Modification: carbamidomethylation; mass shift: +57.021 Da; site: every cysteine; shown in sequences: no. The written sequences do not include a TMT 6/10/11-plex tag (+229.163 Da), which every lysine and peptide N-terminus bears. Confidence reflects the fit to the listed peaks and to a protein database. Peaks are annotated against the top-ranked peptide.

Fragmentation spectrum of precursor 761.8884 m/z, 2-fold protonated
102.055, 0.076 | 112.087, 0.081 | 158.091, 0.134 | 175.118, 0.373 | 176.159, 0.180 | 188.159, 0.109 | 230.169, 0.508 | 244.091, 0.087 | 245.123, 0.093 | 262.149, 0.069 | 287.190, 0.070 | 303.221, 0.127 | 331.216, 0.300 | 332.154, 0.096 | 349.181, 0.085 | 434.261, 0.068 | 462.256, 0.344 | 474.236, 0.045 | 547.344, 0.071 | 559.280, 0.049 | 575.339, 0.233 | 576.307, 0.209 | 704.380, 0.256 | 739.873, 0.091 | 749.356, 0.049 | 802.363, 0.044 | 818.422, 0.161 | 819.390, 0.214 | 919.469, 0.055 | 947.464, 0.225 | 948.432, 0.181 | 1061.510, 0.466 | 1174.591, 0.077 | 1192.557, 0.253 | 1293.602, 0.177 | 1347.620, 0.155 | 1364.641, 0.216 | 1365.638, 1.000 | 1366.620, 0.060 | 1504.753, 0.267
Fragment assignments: 175.118 -> y(1) | 262.149 -> y(2) | 349.181 -> y(3) | 576.307 -> y(5) | 819.390 -> y(7) | 948.432 -> y(8) | 1192.557 -> y(10) | 331.216 -> b(1) | 462.256 -> b(2) | 575.339 -> b(3) | 704.380 -> b(4) | 818.422 -> b(5) | 947.464 -> b(6) | 1061.510 -> b(7) | 1174.591 -> b(8) | 158.091 -> y(1)-17 | 245.123 -> y(2)-17 | 332.154 -> y(3)-17 | 559.280 -> y(5)-17 | 802.363 -> y(7)-17 | 303.221 -> a(1) | 434.261 -> a(2) | 547.344 -> a(3) | 919.469 -> a(6) | 244.091 -> internal EN | 102.055 -> imm E | 112.087 -> imm R-17 | 230.169 -> intact tag
Matches:
1. TMIENENISSR, 0.99
Mods: only the fixed ones
Formula: C59[13C]4H108N17[15N]O23S
Theoretical neutral mass: 1521.7660 Da
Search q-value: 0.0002
Species: Nematostella vectensis
Measured neutral mass: 1521.762 Da
Stretches of unproven order: none

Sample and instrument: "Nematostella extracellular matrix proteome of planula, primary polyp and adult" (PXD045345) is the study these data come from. The analysed material came from Nematostella vectensis. Recorded for this sample: material: decellularized mesoglea (extracellular matrix). The peptides come from proteins digested with trypsin. Source instrument: Q Exactive.